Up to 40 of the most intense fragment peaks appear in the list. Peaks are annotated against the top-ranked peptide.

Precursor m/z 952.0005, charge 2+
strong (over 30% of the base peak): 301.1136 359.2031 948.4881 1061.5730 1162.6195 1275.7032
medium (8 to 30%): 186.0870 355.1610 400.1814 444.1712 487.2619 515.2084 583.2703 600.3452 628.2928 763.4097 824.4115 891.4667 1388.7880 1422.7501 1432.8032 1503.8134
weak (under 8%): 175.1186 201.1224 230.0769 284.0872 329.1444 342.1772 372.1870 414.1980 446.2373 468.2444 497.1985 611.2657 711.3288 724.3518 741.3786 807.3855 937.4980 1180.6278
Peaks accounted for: 175.12: y1 | 186.09: b2 | 230.08: internal ND | 284.09: b3-NH3 | 301.11: b3 | 329.14: internal NDV | 342.18: y3-NH3 | 359.20: y3 | 372.19: a4 | 400.18: b4 | 444.17: internal NDVD | 487.26: y4 | 497.20: b5-H2O | 515.21: b5 | 600.35: y5 | 611.27: b6-NH3 | 628.29: b6 | 724.35: b7-NH3 | 741.38: b7 | 763.41: y6 | 824.41: b8-H2O | 891.47: y7 | 937.50: b9-H2O | 948.49: y8 | 1061.57: y9 | 1162.62: y10 | 1275.70: y11 | 1388.79: y12 | 1503.81: y13
First choice: ANDVDILTIGQYLQPSR
How sure: confident
Other candidates: none close
PTMs: none | Intensity explained: 87% | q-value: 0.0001 | Protein match: Lipoyl synthase (lipA, P65285) | Organism: Staphylococcus aureus | Precursor neutral mass: 1901.986 Da | Order not shown by the fragments: A1-N2, P15-S16

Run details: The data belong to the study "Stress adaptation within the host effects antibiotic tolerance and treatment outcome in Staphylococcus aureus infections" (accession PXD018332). Source species: Staphylococcus aureus. Protein digestion was performed with trypsin. Which instrument? Q Exactive.